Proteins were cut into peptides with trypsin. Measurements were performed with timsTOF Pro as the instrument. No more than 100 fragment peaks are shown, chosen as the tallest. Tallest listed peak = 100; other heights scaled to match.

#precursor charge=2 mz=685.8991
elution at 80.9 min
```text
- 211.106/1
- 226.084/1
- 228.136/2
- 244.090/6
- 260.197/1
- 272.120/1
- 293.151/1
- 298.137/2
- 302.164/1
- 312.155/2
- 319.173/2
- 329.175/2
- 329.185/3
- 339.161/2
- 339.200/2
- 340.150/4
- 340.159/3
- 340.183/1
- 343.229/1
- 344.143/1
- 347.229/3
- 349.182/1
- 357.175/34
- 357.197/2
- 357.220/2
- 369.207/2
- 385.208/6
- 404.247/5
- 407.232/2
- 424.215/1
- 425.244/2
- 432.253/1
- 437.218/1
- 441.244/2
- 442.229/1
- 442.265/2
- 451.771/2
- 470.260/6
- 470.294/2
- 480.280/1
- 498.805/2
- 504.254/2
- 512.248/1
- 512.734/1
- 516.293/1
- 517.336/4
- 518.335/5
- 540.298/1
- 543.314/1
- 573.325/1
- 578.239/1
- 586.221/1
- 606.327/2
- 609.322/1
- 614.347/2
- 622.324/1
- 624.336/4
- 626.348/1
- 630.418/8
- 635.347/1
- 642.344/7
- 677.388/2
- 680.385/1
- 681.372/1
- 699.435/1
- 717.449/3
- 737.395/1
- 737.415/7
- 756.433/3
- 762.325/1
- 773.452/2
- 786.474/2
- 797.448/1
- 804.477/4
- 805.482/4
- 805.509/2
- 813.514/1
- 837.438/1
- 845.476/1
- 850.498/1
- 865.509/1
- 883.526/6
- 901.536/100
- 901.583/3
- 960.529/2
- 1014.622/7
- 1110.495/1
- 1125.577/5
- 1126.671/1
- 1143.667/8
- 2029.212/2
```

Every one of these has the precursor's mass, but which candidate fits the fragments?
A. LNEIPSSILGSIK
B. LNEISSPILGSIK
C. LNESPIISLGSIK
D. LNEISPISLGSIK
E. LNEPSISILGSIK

LNEIPSSILGSIK (A). Matched ions (b and y): 13 for A, 11 for B, 9 for C, 11 for D and 10 for E.

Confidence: near certain, 99%
Marked peaks: 260.197: y_2; 347.229: y_3; 404.247: y_4; 517.336: y_5; 630.418: y_6; 717.449: y_7; 804.477: y_8; 901.536: y_9; 1014.622: y_10; 1143.667: y_11; 228.136: b_2; 357.175: b_3; 470.260: b_4; 699.435: y_7-H2O; 786.474: y_8-H2O; 883.526: y_9-H2O; 442.265: y_9-H2O²⁺; 498.805: y_10-H2O²⁺; 211.106: b_2-NH3; 339.161: b_3-H2O; 340.150: b_3-NH3; 837.438: b_8-NH3; 329.185: a_3; 677.388: parent-NH3²⁺; 385.208: internal IPSS